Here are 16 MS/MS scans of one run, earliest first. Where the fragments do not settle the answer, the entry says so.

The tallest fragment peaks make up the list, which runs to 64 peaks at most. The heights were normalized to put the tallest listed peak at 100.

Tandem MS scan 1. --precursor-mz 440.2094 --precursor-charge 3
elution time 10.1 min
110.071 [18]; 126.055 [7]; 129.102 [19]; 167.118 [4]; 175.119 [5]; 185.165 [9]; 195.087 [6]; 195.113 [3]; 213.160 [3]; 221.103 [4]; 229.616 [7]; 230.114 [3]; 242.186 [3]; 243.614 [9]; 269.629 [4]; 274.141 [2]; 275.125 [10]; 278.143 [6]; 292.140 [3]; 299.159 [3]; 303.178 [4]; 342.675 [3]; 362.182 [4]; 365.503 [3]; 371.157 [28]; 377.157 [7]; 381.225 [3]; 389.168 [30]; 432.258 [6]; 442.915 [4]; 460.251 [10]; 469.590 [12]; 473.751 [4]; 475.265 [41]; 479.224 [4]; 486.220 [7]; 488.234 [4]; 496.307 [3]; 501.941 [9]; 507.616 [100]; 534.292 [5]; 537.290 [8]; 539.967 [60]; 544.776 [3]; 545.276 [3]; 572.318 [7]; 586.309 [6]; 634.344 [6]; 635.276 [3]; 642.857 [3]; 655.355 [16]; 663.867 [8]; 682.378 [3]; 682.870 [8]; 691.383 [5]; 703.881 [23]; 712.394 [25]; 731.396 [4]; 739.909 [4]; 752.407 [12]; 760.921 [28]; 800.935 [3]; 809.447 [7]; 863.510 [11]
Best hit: [Gln->pyro-Glu]-QLHASDSHGVER (probable, 90%)
Chemical formula: C54H83N19O20
Interpreted peaks: immonium H (110.071), y1 (175.119), y5(2+) (299.159), y6(2+) (342.675), b3 (362.182), y10(3+) (365.503), y4 (460.251), y9(2+) (479.224), b6 (635.276)

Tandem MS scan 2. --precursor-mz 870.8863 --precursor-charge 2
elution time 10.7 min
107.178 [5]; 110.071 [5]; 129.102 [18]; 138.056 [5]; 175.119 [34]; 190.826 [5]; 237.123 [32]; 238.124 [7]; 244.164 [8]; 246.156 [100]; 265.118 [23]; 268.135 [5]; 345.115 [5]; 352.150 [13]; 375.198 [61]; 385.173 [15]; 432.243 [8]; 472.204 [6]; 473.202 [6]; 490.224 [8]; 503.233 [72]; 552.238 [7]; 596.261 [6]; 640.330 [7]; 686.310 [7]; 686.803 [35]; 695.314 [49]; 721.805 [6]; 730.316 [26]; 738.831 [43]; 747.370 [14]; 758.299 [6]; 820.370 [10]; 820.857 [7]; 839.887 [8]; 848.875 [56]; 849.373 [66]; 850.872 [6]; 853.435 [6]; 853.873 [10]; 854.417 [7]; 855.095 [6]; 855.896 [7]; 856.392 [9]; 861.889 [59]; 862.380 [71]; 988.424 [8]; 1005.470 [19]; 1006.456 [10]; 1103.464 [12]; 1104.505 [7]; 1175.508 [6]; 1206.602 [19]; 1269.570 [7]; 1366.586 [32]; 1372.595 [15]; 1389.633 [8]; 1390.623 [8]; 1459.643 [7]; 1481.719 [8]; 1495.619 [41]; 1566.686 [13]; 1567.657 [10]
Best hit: TYSPTADEETRDEAR (secure, 99%)
Chemical formula: C70H109N21O31
Interpreted peaks: y1 (175.119), a2 (237.123), a2+i (238.124), y2 (246.156), b2 (265.118), b3 (352.150), y3 (375.198), PTAD internal (385.173), y4-17 (473.202), y4 (490.224), y8(2+) (503.233), y9-17(2+) (552.238), y10(2+) (596.261), y12-18(2+) (686.310), y12-17(2+) (686.803), y12(2+) (695.314), y13-17(2+) (730.316), y13(2+) (738.831), y6 (747.370), y14(2+) (820.370), parent-18(2+) (861.889), parent-17(2+) (862.380), y8-17 (988.424), y8 (1005.470), y9-17 (1103.464), b12 (1366.586), y12-17 (1372.595), y12 (1389.633), y13-17 (1459.643), b13 (1495.619)

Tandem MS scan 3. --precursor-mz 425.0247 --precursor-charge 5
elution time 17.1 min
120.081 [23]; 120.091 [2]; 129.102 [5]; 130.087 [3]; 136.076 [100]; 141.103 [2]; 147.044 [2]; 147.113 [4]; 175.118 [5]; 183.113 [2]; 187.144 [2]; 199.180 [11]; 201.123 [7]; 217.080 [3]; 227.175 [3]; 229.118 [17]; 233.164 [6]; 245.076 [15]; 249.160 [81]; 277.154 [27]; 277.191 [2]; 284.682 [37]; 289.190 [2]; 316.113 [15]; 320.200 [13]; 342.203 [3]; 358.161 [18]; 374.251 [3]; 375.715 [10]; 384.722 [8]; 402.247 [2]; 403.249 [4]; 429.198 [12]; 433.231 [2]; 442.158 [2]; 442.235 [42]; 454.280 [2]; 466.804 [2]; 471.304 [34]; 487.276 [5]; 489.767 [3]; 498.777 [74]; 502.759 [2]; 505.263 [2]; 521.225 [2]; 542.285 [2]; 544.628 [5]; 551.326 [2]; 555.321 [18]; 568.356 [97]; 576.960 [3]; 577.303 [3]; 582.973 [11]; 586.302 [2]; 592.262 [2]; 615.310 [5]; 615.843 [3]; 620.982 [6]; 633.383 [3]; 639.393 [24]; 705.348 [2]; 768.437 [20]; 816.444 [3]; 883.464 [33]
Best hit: LFNDGDTKLRLDKNSDAAK (probable, 90%)
Chemical formula: C90H149N27O32
Interpreted peaks: immonium F (120.081), y1-18 (129.102), y1-17 (130.087), y1 (147.113), y2-17 (201.123), a2 (233.164), y3 (289.190), y13(3+) (487.276), b9(2+) (502.759), y15(3+) (544.628), y16(3+) (582.973), y11(2+) (615.843), y17(3+) (620.982), y15(2+) (816.444)
Likely also present: YLIDEAPPAKR (3+), giving y1 (175.118), b2 (277.154), y3 (374.251), y4 (471.304), b4 (505.263), y5 (568.356), y6 (639.393), b6 (705.348), y7 (768.437), y8 (883.464)

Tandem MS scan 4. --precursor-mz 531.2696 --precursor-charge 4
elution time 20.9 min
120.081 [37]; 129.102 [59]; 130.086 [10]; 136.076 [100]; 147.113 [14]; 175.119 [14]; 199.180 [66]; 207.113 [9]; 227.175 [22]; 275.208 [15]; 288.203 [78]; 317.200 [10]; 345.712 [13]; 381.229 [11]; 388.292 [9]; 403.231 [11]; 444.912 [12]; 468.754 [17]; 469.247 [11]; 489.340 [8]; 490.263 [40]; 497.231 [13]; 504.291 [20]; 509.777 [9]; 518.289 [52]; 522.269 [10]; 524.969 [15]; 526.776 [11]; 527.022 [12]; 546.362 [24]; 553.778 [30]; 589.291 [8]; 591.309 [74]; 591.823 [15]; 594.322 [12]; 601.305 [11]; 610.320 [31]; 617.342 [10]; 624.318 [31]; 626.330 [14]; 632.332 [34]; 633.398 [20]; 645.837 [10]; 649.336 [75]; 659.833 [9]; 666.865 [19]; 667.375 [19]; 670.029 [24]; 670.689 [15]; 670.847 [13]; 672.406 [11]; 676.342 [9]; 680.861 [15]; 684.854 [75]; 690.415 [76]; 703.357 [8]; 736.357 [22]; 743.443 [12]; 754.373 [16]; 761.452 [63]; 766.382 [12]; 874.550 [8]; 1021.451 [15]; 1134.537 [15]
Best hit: IRKTHNEGVFDAYTSDIR (probable, 90%)
Chemical formula: C92H144N28O30
Interpreted peaks: immonium F (120.081), immonium Y (136.076), y1 (175.119), y2 (288.203), y3 (403.231), b8(2+) (468.754), y4 (490.263), b9-17(2+) (509.777), b9(2+) (518.289), y5 (591.309), b10(2+) (591.823), b11(2+) (649.336), b12-17(2+) (676.342), b12(2+) (684.854), y6-18 (736.357), y6 (754.373), b13(2+) (766.382)
Likely also present: LLDEREKESFLAGSGTLKK (4+), giving y1 (147.113), b2 (227.175), y2 (275.208), y3 (388.292), y4 (489.340), y5 (546.362), y7 (690.415), y8 (761.452)

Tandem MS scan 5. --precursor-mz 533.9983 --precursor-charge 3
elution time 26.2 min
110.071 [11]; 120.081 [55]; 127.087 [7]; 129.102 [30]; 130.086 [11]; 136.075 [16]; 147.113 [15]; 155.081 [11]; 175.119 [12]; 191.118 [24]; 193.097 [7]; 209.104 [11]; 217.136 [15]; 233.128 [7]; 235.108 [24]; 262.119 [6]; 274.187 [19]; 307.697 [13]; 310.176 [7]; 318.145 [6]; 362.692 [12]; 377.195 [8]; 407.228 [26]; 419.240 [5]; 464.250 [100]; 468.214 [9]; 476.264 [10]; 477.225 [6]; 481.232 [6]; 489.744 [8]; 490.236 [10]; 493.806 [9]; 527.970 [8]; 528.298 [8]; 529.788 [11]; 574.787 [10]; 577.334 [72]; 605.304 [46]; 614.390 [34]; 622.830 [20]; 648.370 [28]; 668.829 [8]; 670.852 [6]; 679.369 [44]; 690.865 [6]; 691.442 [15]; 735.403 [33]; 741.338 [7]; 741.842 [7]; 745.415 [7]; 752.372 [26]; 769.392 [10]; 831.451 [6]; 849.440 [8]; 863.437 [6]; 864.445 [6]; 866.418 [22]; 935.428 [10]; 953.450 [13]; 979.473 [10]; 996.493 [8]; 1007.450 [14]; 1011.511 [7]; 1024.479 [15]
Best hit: AFGKLLDKLPEIKK (probable, 90%)
Chemical formula: C76H130N18O19
Interpreted peaks: immonium F (120.081), y1-18 (129.102), y1-17 (130.086), y1 (147.113), a2 (191.118), y5(2+) (307.697), b9(2+) (493.806), y5 (614.390), y12(2+) (691.442)
Likely also present: GYRVEFNSAIGPYK (3+), giving y2 (310.176), b3 (377.195), y3 (407.228), y4 (464.250), b4 (476.264), y5 (577.334), b5 (605.304), y6 (648.370), y7 (735.403), b6 (752.372), b7 (866.418), b8 (953.450), b9 (1024.479)

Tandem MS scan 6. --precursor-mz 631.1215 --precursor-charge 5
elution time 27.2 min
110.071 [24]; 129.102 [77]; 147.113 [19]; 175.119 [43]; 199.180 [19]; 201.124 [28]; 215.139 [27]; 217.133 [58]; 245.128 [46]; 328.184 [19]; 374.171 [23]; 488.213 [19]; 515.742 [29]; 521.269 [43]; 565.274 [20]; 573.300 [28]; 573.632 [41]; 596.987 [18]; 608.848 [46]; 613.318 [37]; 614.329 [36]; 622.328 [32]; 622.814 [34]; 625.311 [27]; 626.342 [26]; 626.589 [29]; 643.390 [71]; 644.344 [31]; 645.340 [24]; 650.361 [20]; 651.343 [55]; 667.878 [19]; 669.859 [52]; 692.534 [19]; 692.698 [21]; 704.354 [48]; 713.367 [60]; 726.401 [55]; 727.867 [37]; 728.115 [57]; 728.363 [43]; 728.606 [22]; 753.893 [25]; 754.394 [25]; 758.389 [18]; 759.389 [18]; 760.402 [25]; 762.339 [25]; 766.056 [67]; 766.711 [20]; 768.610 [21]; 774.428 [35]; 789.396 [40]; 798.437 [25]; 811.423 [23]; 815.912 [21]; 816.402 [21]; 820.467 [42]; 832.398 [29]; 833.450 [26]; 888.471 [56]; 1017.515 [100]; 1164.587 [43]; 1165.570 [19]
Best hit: SRPEIDRPEWPAPRPNPDYCFRPLSR (uncertain, 60%) or none of these (uncertain, 40%)
Interpreted peaks: y1 (175.119), y2-17 (245.128), y8(2+) (521.269), b18(3+) (704.354), y19(3+) (766.711)

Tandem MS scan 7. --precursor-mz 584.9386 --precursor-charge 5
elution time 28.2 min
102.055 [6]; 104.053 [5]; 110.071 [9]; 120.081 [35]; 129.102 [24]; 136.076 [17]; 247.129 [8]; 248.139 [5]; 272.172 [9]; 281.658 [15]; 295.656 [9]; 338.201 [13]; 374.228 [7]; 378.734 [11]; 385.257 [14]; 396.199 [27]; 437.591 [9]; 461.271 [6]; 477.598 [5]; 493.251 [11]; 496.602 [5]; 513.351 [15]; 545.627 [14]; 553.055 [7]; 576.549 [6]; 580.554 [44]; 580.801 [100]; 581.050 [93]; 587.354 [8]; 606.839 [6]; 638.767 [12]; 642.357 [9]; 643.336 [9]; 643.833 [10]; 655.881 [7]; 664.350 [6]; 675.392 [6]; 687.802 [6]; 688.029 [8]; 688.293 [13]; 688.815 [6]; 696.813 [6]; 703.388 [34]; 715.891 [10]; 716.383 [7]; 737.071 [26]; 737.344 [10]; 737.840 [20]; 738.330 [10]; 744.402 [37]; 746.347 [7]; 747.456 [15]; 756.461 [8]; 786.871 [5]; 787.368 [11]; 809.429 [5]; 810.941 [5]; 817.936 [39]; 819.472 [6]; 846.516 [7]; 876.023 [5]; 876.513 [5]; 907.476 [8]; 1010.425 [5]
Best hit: KVKVEIVGEPEKTSLLLDGEPAGTAVLK (uncertain, 60%) or none of these (uncertain, 40%)
Interpreted peaks: immonium E (102.055), y1-18 (129.102), y8(2+) (378.734), y13(2+) (642.357), y8 (756.461), b15(2+) (819.472), b16(2+) (876.023)
Likely also present: QFAHDLDEAHEVVVYAKLPR (4+), giving y2 (272.172), y3 (385.257), y4 (513.351), y6 (747.456), y7 (846.516)

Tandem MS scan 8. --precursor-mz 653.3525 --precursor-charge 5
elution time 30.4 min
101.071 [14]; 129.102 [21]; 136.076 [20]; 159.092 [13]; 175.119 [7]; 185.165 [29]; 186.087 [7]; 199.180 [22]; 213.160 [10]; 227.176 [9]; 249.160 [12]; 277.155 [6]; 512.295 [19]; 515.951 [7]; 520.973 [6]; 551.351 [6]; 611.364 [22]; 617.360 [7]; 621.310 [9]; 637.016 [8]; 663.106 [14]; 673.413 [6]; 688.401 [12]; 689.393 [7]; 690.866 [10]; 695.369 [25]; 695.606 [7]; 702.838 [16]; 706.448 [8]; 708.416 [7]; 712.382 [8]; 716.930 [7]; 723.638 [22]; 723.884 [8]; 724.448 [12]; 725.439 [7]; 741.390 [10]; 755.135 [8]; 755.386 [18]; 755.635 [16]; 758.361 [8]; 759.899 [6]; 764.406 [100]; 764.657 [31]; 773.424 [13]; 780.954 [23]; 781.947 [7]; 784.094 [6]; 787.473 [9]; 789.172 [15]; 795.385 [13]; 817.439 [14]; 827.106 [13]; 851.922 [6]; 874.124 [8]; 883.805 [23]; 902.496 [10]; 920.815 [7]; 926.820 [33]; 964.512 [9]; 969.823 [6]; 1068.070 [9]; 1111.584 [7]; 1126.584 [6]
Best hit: THRIVVGKPIPFSQLGQYDSDEAIVSHLR (probable, 90%)
Chemical formula: C146H232N42O43
Interpreted peaks: immonium Q (101.071), immonium Y (136.076), y1 (175.119), y4 (512.295), b14(3+) (520.973), b10(2+) (551.351), y5 (611.364), y11(2+) (621.310), b12(2+) (673.413), y12(2+) (702.838), b6 (706.448), b13-17(2+) (708.416), b13(2+) (716.930), y6 (724.448), y13-17(2+) (758.361), b14(2+) (780.954), y14(2+) (795.385), y15(2+) (851.922), y10 (1126.584)

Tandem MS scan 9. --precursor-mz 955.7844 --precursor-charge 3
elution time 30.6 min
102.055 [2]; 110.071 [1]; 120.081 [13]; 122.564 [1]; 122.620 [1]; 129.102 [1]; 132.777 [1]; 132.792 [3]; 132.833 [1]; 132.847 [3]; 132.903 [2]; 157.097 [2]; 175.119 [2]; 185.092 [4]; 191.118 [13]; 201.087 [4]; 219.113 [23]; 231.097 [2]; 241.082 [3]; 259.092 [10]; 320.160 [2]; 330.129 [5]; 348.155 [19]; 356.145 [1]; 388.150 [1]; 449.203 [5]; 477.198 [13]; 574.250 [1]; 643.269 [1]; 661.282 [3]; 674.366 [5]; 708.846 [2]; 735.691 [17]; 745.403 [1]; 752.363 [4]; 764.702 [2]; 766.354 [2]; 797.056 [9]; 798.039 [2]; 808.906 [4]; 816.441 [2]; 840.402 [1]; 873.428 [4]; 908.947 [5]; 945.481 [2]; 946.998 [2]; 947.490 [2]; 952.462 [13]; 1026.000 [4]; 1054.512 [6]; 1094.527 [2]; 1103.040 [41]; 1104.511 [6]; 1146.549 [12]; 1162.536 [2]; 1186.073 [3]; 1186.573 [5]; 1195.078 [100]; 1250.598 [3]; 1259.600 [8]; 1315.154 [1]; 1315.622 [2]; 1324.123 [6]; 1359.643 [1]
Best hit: FAEEPSPGFSAELSGREEEAAPSIAMR (secure, 99%)
Chemical formula: C123H189N33O44S
Interpreted peaks: immonium E (102.055), immonium F (120.081), PS-28 internal (157.097), y1 (175.119), PS internal (185.092), a2 (191.118), AE internal (201.087), b2 (219.113), EE-28 internal (231.097), EE-18 internal (241.082), EE internal (259.092), a3 (320.160), AEE internal (330.129), b3 (348.155), EEP internal (356.145), a4 (449.203), b4 (477.198), b5 (574.250), b6-18 (643.269), b6 (661.282), y6 (674.366), y13(2+) (708.846), y7 (745.403), y14(2+) (752.363), y15(2+) (808.906), y8 (816.441), y16(2+) (873.428), y17(2+) (908.947), y9 (945.481), y18(2+) (952.462), y19(2+) (1026.000), y20(2+) (1054.512), y21-17(2+) (1094.527), y21(2+) (1103.040), y22(2+) (1146.549), y23-18(2+) (1186.073), y23-17(2+) (1186.573), y23(2+) (1195.078), y24-18(2+) (1250.598), y24(2+) (1259.600), y25(2+) (1324.123)

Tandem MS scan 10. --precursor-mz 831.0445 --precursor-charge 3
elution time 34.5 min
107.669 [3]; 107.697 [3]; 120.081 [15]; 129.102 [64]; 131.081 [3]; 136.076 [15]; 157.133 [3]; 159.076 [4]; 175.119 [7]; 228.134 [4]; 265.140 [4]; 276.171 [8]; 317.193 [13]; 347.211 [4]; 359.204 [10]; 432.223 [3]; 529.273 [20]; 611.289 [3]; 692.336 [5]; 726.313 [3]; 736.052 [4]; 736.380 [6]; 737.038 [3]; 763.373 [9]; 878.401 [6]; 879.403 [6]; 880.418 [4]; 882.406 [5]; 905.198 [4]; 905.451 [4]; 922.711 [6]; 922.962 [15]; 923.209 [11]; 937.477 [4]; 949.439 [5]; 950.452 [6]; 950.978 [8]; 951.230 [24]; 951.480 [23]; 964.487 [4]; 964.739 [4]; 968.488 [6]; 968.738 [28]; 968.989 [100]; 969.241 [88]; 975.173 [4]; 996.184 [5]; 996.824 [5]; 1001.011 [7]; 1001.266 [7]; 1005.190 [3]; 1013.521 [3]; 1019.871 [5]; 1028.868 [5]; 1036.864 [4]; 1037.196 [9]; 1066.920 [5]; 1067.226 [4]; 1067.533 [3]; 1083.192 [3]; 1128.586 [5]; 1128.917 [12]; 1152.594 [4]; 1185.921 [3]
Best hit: SAAGSQAKWWMEEFGVDHDPSR (probable, 90%)
Chemical formula: C109H155N31O35S
Interpreted peaks: immonium F (120.081), a2 (131.081), b2 (159.076), y1 (175.119), y3 (359.204), y5 (611.289), y6 (726.313), y8 (882.406)

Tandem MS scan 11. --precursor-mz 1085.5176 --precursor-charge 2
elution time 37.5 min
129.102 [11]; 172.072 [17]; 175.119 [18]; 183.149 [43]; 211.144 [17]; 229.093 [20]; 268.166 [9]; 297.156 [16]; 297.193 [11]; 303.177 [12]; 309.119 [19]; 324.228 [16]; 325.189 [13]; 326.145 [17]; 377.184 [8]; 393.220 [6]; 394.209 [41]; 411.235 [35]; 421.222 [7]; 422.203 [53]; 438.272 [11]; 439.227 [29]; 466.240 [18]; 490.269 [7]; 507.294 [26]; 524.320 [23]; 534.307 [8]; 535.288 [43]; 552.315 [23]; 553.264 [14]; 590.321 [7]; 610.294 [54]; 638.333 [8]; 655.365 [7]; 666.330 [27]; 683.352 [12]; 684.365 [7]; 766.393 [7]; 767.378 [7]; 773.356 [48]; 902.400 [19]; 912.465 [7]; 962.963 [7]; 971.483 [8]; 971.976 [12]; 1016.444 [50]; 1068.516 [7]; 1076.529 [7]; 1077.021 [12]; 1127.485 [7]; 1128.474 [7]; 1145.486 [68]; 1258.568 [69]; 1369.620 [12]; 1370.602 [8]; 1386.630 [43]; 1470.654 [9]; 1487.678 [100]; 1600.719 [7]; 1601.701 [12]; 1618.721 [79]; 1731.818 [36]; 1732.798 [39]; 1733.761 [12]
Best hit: NGGPILMTQLENEYGSYQR (secure, 99%)
Chemical formula: C93H144N26O32S
Interpreted peaks: b2 (172.072), y1 (175.119), PI-28 internal (183.149), PI internal (211.144), b3 (229.093), GPI internal (268.166), y2 (303.177), b4-17 (309.119), PIL internal (324.228), GGPI internal (325.189), b4 (326.145), a5 (411.235), b5-18 (421.222), b5-17 (422.203), b5 (439.227), y3 (466.240), a6 (524.320), b6-18 (534.307), b6-17 (535.288), b6 (552.315), y5 (610.294), b7-17 (666.330), b7 (683.352), b8-18 (766.393), b8-17 (767.378), y6 (773.356), y7 (902.400), b9 (912.465), y16-17(2+) (962.963), y8 (1016.444), y9-18 (1127.485), y9 (1145.486), y10 (1258.568), y11 (1386.630), y12-17 (1470.654), y12 (1487.678), b15-17 (1600.719), y13-17 (1601.701), y13 (1618.721)

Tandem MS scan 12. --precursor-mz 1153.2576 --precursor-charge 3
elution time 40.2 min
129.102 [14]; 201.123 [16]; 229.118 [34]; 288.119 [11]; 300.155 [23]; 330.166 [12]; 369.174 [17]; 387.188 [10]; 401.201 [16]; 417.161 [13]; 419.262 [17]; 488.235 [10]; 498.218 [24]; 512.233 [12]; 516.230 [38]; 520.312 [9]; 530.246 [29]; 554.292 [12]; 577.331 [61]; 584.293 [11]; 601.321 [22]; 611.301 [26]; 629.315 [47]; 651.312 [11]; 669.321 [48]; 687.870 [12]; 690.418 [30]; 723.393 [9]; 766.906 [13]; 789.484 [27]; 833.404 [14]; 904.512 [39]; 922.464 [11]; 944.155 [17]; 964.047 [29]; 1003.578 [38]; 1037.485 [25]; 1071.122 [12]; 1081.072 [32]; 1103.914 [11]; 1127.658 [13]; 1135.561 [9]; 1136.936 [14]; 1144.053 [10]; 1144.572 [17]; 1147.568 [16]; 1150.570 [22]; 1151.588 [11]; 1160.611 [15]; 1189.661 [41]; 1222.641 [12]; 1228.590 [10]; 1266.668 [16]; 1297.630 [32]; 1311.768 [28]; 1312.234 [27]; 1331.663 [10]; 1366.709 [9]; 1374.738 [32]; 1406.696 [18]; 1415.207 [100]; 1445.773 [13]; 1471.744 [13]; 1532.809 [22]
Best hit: VEASELPAEGAKDPGVDLFSAGQWVDVIGTSKGK (secure, 99%)
Chemical formula: C153H241N39O52
Interpreted peaks: y1-18 (129.102), a2 (201.123), b2 (229.118), EAS internal (288.119), b3 (300.155), SEL internal (330.166), b4-18 (369.174), b4 (387.188), ASEL internal (401.201), EASE internal (417.161), y4 (419.262), a5 (488.235), b5-18 (498.218), b5 (516.230), y5 (520.312), PAEGAK internal (554.292), y6 (577.331), a6 (601.321), b6-18 (611.301), b6 (629.315), y13(2+) (687.870), y7 (690.418), y14(2+) (723.393), y15(2+) (766.906), y8 (789.484), b17(2+) (833.404), y9 (904.512), y10 (1003.578), y21(2+) (1081.072), y11 (1189.661), y25(2+) (1266.668), b13 (1297.630), y27(2+) (1366.709), y13 (1374.738), y14 (1445.773), y15 (1532.809)

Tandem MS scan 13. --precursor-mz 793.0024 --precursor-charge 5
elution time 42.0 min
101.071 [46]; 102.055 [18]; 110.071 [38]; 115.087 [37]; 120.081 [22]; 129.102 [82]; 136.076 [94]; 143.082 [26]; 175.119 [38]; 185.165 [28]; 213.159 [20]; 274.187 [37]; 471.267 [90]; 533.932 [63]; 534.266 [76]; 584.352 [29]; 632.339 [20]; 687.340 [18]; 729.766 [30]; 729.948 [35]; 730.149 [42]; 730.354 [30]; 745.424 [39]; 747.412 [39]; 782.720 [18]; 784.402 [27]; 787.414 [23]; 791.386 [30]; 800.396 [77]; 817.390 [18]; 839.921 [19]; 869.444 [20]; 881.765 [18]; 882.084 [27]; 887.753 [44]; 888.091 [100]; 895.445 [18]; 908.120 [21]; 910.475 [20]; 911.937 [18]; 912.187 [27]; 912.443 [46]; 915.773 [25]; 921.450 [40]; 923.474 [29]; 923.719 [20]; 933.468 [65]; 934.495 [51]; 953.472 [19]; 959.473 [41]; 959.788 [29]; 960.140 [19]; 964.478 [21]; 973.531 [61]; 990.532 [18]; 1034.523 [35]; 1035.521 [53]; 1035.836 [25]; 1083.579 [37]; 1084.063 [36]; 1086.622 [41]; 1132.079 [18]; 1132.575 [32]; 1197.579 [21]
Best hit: KFNLEIIDILTPDGHINCPEVPELHGMDRFDARR (probable, 90%)
Chemical formula: C174H274N50O52S2
Interpreted peaks: immonium E (102.055), immonium H (110.071), immonium F (120.081), y1 (175.119), y13(3+) (533.932), PELHG internal (534.266), b5 (632.339), y11(2+) (687.340), b6 (745.424), y13-18(2+) (791.386), y13(2+) (800.396), y23(3+) (887.753), y23(3+)+i (888.091), b8 (973.531), b9 (1086.622), b20(2+) (1132.079), b20(2+)+i (1132.575)

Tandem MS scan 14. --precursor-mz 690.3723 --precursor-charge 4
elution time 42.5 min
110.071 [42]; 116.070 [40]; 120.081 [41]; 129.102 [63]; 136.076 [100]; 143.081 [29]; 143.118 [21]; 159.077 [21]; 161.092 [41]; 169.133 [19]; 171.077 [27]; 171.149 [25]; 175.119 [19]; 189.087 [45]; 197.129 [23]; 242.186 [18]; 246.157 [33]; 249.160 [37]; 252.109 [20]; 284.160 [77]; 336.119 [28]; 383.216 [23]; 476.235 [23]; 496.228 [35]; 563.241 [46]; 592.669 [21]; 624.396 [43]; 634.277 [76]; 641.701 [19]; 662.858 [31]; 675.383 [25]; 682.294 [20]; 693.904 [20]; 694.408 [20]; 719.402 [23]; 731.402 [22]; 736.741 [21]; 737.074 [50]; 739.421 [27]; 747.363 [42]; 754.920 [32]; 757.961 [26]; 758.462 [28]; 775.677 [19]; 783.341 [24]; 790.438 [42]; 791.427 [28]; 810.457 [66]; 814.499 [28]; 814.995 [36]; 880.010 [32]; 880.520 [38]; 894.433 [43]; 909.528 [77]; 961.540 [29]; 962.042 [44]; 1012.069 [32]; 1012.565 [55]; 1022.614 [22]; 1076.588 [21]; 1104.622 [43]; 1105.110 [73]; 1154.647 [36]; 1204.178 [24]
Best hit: KIPLKEQGSVEDIAALTAFLASDDAR (probable, 90%)
Chemical formula: C121H200N32O41
Interpreted peaks: immonium F (120.081), y1 (175.119), b2 (242.186), y2 (246.157), y5 (563.241), y6 (634.277), b12(2+) (662.858), b13(2+) (719.402), y7 (747.363), b14(2+) (754.920), b15(2+) (790.438), y8 (894.433)

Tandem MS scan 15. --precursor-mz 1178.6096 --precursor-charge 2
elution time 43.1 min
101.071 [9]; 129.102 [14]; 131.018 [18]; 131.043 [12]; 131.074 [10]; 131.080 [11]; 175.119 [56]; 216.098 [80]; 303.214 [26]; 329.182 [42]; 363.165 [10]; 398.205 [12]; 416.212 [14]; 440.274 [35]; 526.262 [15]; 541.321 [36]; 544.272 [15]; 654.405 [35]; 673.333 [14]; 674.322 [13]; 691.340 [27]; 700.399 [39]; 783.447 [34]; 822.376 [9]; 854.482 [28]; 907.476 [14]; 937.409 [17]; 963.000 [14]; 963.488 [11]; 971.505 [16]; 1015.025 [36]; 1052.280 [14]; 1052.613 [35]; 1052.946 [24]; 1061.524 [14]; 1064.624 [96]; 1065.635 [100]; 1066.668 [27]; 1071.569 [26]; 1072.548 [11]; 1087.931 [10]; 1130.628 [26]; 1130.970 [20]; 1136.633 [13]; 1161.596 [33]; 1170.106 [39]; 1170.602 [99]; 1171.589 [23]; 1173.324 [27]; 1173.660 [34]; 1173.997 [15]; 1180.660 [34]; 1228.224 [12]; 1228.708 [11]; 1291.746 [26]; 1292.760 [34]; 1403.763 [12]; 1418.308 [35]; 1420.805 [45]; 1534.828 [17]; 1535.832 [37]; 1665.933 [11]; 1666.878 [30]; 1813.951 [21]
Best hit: SQLSQFMDQINPLAELTHKR (secure, 99%)
Chemical formula: C102H166N30O32S
Interpreted peaks: immonium Q (101.071), y1 (175.119), b2 (216.098), y2 (303.214), b3 (329.182), SQF internal (363.165), b4-18 (398.205), b4 (416.212), y3 (440.274), b5-18 (526.262), y4 (541.321), b5 (544.272), y5 (654.405), b6-18 (673.333), b6 (691.340), y6 (783.447), b7 (822.376), y7 (854.482), b8 (937.409), y9 (1064.624), y9+i (1065.635), y11 (1291.746), y13 (1534.828)

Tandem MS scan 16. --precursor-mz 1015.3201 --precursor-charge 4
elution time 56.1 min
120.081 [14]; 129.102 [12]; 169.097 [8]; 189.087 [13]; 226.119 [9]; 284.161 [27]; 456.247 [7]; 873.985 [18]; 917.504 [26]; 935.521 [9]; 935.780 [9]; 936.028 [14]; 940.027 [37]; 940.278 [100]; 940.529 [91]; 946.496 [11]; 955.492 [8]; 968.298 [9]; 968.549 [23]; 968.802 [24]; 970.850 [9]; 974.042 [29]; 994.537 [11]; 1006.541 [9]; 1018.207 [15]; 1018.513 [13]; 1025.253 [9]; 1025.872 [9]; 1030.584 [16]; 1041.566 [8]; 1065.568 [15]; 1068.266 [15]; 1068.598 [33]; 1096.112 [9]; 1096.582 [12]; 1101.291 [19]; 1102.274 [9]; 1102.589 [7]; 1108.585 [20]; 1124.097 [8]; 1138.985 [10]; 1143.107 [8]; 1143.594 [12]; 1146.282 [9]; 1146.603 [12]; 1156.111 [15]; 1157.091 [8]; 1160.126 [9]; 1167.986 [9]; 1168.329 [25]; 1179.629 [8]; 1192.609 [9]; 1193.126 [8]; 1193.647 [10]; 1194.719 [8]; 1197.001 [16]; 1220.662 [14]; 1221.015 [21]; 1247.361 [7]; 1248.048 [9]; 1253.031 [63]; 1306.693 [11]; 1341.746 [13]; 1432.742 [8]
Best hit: TSLPASSLVETVANKIKQMILSGSLVNILPGERELGHR (probable, 90%)
Chemical formula: C177H305N51O55S
Interpreted peaks: b2 (189.087), b3-18 (284.161), PASSL internal (456.247), y16(2+) (873.985), y17(2+) (917.504), y35(4+) (940.027), y35(4+)+i (940.278), y35(4+)+2i (940.529), y36(4+) (968.298), y36(4+)+i (968.549), y36(4+)+2i (968.802), y18(2+) (974.042), y28(3+) (1025.253), y19(2+) (1030.584), y29(3+) (1068.266), y29(3+)+i (1068.598), y20(2+) (1096.112), y30(3+) (1101.291), y31(3+) (1138.985), y10-17 (1146.603), y21(2+) (1160.126), y32(3+) (1167.986), y32(3+)+i (1168.329), y33(3+) (1197.001), y34(3+) (1220.662), y35(3+) (1253.031)

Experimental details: Species: Akkermansia muciniphila ATCC BAA-835. Sample details: strain: MucT (ATCC BAA-835); material: cells; medium: basal medium; treatment: vehicle control; time: 21 h. Protease: trypsin. Measured on Orbitrap Exploris 480 (HCD).